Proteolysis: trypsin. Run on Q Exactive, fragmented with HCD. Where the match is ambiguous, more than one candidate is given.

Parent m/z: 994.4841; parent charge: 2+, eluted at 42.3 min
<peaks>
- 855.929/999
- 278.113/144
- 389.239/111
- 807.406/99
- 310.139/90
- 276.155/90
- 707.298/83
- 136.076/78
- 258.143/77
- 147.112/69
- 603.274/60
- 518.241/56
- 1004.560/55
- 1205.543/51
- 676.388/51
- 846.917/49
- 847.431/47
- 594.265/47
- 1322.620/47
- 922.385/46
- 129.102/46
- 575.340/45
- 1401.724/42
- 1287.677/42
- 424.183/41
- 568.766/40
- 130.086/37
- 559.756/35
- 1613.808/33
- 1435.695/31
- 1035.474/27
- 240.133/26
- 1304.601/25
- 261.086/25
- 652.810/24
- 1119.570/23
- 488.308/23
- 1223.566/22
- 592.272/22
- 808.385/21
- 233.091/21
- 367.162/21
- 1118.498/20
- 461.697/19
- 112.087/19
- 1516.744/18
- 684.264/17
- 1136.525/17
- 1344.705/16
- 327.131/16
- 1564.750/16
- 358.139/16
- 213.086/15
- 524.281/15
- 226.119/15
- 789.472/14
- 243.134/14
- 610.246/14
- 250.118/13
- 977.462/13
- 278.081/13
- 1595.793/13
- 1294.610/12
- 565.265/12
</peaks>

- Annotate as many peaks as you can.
  855.929: y17²⁺; 278.113: b2; 389.239: y3; 807.406: y16²⁺; 310.139: internal PPN[+0.9840]; 276.155: y2; 136.076: immonium Y; 258.143: y2-H2O; 147.112: y1; 1004.560: y9; 676.388: y6; 846.917: y17-H2O²⁺; 129.102: y1-H2O; 575.340: y5; 1401.724: y14; 1287.677: y12; 424.183: internal NPPN[+0.9840]; 130.086: y1-NH3; 1613.808: y16; 261.086: b2-NH3; 488.308: y4; 367.162: internal PPN[+0.9840]G; 1516.744: y15; 684.264: b7-NH3; 1344.705: y13; 327.131: internal PN[+0.9840]GG; 358.139: b3-NH3; 213.086: internal PN[+0.9840]; 226.119: internal GPA; 789.472: y7; 243.134: internal IE; 250.118: a2; 1595.793: y16-H2O

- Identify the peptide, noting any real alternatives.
  YNPPN[+0.9840]GGPADTNLTSVIEK
Posterior probability: 99%
Next best: -

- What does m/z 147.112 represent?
  That's y1 at m/z 147.112, in other words the last residue (K), charge 1+.

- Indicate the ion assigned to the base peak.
  The m/z 855.929 peak is y17²⁺, meaning the last 17 residues (PPNGGPADTNLTSVIEK), charge 2+.